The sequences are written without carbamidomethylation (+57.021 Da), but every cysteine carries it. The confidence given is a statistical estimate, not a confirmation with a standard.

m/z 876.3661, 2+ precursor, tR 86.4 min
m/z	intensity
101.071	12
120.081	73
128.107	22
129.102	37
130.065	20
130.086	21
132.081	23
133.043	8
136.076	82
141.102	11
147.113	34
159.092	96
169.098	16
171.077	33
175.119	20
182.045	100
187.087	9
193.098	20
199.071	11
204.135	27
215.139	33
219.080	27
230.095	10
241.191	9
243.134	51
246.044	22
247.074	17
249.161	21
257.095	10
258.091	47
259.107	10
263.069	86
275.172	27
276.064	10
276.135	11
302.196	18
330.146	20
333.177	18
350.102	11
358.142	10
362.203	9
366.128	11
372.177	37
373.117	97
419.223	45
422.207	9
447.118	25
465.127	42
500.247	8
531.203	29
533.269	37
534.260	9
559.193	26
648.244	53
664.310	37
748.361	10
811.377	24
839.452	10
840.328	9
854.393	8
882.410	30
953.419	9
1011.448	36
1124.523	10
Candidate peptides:
#1 DM[Oxidation]SDYIEAFMNGSAGK	secure
PTMs: oxidation on M2
Elemental formula: C73H110N18O28S2
Calculated monoisotopic mass: 1750.7178 Da
Mass error: -0.1 ppm
From protein: GLNA, glutamine synthase (GLNA, B7G6Q6)
Residues: 428-443
Taxon: Phaeodactylum tricornutum
Measured neutral mass: 1750.718 Da
Residues the ladder does not order: D1-M2, Y5-I6
Peak labels: b2+ at 263.069; immonium Y at 136.076; immonium F at 120.081; y5+ at 419.223; b4+ at 465.127; y7+ at 664.310; y6+ at 533.269; y1-H2O+ at 129.102; y10+ at 1011.448; y1+ at 147.113; y9+ at 882.410; y2+ at 204.135; y3+ at 275.172; b4-H2O+ at 447.118; y8+ at 811.377; y1-NH3+ at 130.086; int. SDY at 366.128; b3+ at 350.102; b2-CH4SO+ at 199.071; y4+ at 362.203

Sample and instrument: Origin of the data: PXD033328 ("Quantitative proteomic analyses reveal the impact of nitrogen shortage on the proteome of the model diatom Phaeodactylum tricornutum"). Organism(s): Phaeodactylum tricornutum. Sample details: strain: Pt1 CCMP2561; material: cells; time: 7 days. Enzyme: trypsin. Instrument and fragmentation method: Q Exactive HF, HCD.